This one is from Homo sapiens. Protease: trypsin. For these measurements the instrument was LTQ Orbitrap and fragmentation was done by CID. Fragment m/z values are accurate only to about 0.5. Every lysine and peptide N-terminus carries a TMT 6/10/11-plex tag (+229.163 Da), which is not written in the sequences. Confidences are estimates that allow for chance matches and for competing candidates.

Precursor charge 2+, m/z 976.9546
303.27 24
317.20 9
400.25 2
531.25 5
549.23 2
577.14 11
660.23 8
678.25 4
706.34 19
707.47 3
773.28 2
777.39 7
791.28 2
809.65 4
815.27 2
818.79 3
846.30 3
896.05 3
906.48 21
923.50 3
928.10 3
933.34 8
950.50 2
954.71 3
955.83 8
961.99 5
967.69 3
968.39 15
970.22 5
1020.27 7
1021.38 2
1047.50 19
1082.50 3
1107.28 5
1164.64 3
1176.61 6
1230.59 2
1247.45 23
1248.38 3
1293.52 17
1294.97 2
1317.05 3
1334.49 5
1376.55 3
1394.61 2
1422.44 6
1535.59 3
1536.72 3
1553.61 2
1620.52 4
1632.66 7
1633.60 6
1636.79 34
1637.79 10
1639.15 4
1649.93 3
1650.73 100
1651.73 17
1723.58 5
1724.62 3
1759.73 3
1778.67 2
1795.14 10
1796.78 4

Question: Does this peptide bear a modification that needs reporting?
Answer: Modifications to report: none.

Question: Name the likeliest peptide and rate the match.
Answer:
* SPYEAENSGEELDQR - 0.99

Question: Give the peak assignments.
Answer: y2 = 303.27, y4 = 531.25, y5 = 660.23, y7 = 846.30, y8 = 933.34, y9 = 1047.50, y10 = 1176.61, y11 = 1247.45, y12 = 1376.55, y14 = 1636.79, b1 = 317.20, b3 = 577.14, b4 = 706.34, b5 = 777.39, b6 = 906.48, b7 = 1020.27, b9 = 1164.64, b10 = 1293.52, b11 = 1422.44, b12 = 1535.59, b13 = 1650.73, b14 = 1778.67, y3-H2O = 400.25, y11-NH3 = 1230.59, b13-H2O = 1632.66, a3 = 549.23, a4 = 678.25, a11 = 1394.61, b4 M+1 = 707.47, b7 M+1 = 1021.38, y11 M+1 = 1248.38, b12 M+1 = 1536.72, y14 M+1 = 1637.79, b13 M+1 = 1651.73

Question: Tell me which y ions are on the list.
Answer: y2, y4, y5, y7, y8, y9, y10, y11, y12 and y14.